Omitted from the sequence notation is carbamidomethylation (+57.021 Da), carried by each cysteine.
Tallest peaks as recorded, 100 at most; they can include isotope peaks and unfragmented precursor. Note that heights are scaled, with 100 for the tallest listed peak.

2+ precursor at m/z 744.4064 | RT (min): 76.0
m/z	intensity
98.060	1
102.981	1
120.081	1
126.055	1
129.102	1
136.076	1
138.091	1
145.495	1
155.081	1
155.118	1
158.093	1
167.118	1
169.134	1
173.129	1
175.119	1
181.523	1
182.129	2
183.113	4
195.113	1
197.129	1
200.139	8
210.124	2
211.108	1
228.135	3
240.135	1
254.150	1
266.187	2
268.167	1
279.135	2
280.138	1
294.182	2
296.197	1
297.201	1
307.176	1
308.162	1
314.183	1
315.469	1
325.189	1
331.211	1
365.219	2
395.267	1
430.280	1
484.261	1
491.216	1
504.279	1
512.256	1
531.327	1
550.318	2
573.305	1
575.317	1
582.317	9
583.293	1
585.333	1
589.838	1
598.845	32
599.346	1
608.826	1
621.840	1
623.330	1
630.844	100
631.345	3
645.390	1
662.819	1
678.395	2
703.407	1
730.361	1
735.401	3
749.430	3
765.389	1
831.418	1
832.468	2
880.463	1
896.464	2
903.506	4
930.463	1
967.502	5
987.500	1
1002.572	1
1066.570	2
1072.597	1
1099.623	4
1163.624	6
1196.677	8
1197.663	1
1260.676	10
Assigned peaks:
| m/z | ion |
|---|---|
| 175.12 | y1 |
| 331.21 | y3 |
| 430.28 | y4 |
| 531.33 | y5 |
| 678.40 | y6 |
| 749.43 | y7 |
| 896.46 | y8 |
| 967.50 | y9 |
| 484.26 | y9^2+ |
| 1066.57 | y10 |
| 1163.62 | y11 |
| 582.32 | y11^2+ |
| 1260.68 | y12 |
| 630.84 | y12^2+ |
| 228.14 | b2 |
| 325.19 | b3 |
| 158.09 | y1-NH3 |
| 314.18 | y3-NH3 |
| 832.47 | y8-CH4SO |
| 903.51 | y9-CH4SO |
| 1002.57 | y10-CH4SO |
| 1099.62 | y11-CH4SO |
| 550.32 | y11-CH4SO^2+ |
| 573.31 | y11-H2O^2+ |
| 1196.68 | y12-CH4SO |
| 598.85 | y12-CH4SO^2+ |
| 621.84 | y12-H2O^2+ |
| 210.12 | b2-H2O |
| 211.11 | b2-NH3 |
| 307.18 | b3-H2O |
| 308.16 | b3-NH3 |
| 504.28 | b5-NH3 |
| 575.32 | b6-NH3 |
| 200.14 | a2 |
| 735.40 | p-H2O^2+ |
| 167.12 | PP-CO internal |
| 169.13 | VP-CO internal |
| 195.11 | PP internal |
| 197.13 | VP internal |
| 268.17 | PVA internal |
| 294.18 | VPP internal |
| 365.22 | PPVA internal |
| 512.26 | PPVAM(+15.99) internal |
| 583.29 | PPVAM(+15.99)A internal |
| 120.08 | F immonium |
| 599.35 | y12-CH4SO^2+ M+1 |
| 631.35 | y12^2+ M+1 |
Interpretation: QVPPVAM(+15.99)AFTVGVR
Estimated confidence: secure, 99%
Modifications: oxidation on M7
Monoisotopic mass: 1486.7966 Da
Precursor error: +1.1 ppm
Explained intensity: 91%
Protein match: Protein RETICULATA, chloroplastic (KIW84_034296, A0A9D4Y2F9)
Position in protein: 413-426
Protein's organism: Pisum sativum

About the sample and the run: The sample was taken from Lathyrus oleraceus. Conditions of this sample: material: chloroplast membrane fraction; extract: sucrose gradient membrane fraction, in-gel tryptic digest. Proteolysis: trypsin. The spectra were recorded on Orbitrap Eclipse.